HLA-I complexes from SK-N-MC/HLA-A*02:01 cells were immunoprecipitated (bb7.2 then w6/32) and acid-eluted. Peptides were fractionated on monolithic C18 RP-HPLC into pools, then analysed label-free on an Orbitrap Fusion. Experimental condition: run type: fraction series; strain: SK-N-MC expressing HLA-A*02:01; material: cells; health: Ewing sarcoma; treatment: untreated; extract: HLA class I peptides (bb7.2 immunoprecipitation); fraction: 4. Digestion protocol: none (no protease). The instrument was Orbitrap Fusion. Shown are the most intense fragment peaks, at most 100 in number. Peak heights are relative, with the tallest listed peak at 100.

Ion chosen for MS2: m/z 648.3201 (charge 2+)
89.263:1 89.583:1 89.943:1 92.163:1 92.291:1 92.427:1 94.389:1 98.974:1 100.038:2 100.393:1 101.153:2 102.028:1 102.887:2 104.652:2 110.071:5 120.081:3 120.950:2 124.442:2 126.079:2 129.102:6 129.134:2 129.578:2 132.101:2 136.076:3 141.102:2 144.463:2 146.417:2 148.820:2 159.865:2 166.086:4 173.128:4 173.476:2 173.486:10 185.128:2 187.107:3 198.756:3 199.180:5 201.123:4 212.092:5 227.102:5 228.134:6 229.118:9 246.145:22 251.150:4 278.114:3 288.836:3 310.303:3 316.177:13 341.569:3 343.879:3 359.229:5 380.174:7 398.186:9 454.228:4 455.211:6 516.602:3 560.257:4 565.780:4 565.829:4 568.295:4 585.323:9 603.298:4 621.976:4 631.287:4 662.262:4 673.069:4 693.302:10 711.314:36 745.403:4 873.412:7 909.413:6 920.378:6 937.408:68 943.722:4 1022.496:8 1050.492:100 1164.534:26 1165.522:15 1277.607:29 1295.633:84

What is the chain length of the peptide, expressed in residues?
Residue count: 11.

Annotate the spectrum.
110.071 imm H; 132.101 y1; 227.102 internal-PE; 228.134 y2-H2O; 229.118 y2-NH3; 246.145 y2; 251.150 b2; 359.229 y3; 380.174 b3-H2O; 398.186 b3; 454.228 internal-PEIN; 568.295 y5-NH3; 585.323 y5; 693.302 b6-H2O; 711.314 b6; 873.412 b8-CH4SO; 909.413 a8; 937.408 b8; 1022.496 a9; 1050.492 b9; 1164.534 b10; 1295.633 prec

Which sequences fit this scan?
HIM[Oxidation]PDTPEINL
Chance of being right: 99%